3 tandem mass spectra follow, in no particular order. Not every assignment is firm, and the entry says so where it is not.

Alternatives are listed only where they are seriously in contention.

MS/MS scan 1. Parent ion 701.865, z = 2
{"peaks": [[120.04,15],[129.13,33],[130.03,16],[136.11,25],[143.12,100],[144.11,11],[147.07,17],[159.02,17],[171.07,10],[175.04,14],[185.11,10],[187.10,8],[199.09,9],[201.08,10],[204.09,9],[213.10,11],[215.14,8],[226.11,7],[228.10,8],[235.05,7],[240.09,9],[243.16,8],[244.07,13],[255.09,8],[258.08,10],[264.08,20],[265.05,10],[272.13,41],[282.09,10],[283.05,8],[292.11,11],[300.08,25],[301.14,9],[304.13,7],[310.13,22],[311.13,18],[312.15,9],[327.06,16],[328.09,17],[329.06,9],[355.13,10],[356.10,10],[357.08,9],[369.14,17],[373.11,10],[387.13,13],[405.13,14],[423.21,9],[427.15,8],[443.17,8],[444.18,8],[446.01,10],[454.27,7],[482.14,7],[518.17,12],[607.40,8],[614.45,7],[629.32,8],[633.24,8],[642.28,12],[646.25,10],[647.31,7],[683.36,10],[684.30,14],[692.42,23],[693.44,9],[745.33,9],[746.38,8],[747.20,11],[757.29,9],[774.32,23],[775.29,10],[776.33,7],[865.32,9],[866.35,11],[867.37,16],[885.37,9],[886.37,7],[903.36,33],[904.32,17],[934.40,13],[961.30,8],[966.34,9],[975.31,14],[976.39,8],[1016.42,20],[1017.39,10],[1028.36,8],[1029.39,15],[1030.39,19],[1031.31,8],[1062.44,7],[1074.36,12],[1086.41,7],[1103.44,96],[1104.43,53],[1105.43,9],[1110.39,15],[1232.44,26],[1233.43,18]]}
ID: [Carbamidomethyl]-IESLEQQITER (0.65); alternatively IE[Carbamidomethyl]SLEQQITER (0.15)
The site of the modification is ambiguous.
Fragment matches (best match): a1 at 143.12; b1 at 171.07; y1 at 175.04; a2 at 272.13; b2-H2O at 282.09; b2 at 300.08; y2 at 304.13; b3-H2O at 369.14; b3 at 387.13; y3 at 405.13; b4-H2O at 482.14; y4 at 518.17; y5 at 646.25; b6 at 757.29; y6 at 774.32; y6 13C at 775.29; b7-H2O at 867.37; b7 at 885.37; y7 at 903.36; y7 13C at 904.32; y8 at 1016.42; y8 13C at 1017.39; y9-NH3 at 1086.41; y9 at 1103.44; y9 13C at 1104.43; y10 at 1232.44; y10 13C at 1233.43

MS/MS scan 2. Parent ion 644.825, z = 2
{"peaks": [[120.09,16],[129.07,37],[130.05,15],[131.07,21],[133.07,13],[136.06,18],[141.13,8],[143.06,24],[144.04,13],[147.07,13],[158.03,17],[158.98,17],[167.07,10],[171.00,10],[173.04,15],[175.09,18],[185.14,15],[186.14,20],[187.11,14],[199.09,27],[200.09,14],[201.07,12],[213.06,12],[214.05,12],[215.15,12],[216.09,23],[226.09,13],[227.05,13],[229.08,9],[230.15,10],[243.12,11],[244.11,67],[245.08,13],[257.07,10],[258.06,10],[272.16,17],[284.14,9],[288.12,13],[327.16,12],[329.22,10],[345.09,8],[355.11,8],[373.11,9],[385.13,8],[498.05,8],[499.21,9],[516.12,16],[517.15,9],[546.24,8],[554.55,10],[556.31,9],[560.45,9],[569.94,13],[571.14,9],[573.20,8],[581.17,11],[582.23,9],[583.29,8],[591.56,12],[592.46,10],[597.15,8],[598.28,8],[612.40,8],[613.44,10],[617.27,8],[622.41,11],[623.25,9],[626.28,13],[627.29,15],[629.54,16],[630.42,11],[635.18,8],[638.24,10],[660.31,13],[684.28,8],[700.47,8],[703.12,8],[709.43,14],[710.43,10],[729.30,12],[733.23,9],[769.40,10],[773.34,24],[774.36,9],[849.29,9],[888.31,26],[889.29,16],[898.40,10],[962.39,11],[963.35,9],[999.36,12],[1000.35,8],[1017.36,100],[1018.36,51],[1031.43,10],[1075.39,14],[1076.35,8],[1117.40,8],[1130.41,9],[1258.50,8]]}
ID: [Carbamidomethyl]-TIEDLNEELR (0.65)
Fragment matches: a1 at 131.07; y1-NH3 at 158.03; b1 at 158.98; y1 at 175.09; a2 at 244.11; b2 at 272.16; y2 at 288.12; a3 at 373.11; b4-H2O at 498.05; b4 at 516.12; y4 at 546.24; y5 at 660.31; y6 at 773.34; y6 13C at 774.36; y7 at 888.31; y7 13C at 889.29; y8 at 1017.36; y8 13C at 1018.36; y9 at 1130.41

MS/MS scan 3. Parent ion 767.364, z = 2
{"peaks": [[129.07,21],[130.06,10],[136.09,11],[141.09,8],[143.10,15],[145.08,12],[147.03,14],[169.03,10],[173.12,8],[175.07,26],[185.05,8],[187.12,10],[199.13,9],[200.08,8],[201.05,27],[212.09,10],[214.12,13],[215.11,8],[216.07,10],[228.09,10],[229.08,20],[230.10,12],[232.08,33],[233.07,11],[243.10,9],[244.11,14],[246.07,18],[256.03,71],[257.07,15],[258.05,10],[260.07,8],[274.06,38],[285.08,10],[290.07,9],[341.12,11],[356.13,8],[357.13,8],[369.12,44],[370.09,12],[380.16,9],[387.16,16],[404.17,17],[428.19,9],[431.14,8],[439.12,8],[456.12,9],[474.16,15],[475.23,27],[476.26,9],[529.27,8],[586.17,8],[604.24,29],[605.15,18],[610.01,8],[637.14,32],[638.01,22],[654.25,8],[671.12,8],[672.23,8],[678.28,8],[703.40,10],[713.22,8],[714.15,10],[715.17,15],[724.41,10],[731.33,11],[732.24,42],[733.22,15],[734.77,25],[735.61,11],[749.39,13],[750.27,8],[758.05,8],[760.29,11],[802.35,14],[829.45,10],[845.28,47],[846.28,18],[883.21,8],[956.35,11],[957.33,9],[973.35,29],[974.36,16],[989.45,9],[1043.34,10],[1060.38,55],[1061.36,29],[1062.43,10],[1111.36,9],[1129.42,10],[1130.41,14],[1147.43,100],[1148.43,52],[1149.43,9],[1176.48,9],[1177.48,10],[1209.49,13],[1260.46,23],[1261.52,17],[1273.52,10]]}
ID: [Carbamidomethyl]-DTLSSQLQEANDR (0.70); alternatively D[Carbamidomethyl]TLSSQLQEANDR (0.15)
The site of the modification is ambiguous.
Taxon: Exaiptasia diaphana
Fragment matches (best match): b1 at 173.12; y1 at 175.07; a2 at 246.07; b2-H2O at 256.03; b2 at 274.06; y2 at 290.07; b3-H2O at 369.12; b3-H2O 13C at 370.09; b3 at 387.16; y3 at 404.17; b4-H2O at 456.12; b4 at 474.16; y4 at 475.23; y4 13C at 476.26; y5-H2O at 586.17; y5 at 604.24; b6-H2O at 671.12; y6-NH3 at 715.17; y6 at 732.24; y6 13C at 733.22; b7 at 802.35; y7 at 845.28; y7 13C at 846.28; y8-NH3 at 956.35; y8 at 973.35; y8 13C at 974.36; y9-NH3 at 1043.34; y9 at 1060.38; y9 13C at 1061.36; y10-H2O at 1129.42; b10 at 1130.41; y10 at 1147.43; y10 13C at 1148.43; y11 at 1260.46; y11 13C at 1261.52

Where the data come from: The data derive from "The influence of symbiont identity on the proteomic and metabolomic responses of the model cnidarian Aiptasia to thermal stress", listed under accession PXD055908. Sample species: Exaiptasia diaphana. The sample: material: host tissue fraction (symbionts removed). Proteins were proteolysed with trypsin. Mass spectrometer Orbitrap Fusion Lumos, fragmentation HCD. Fragment tolerance: 0.5 m/z.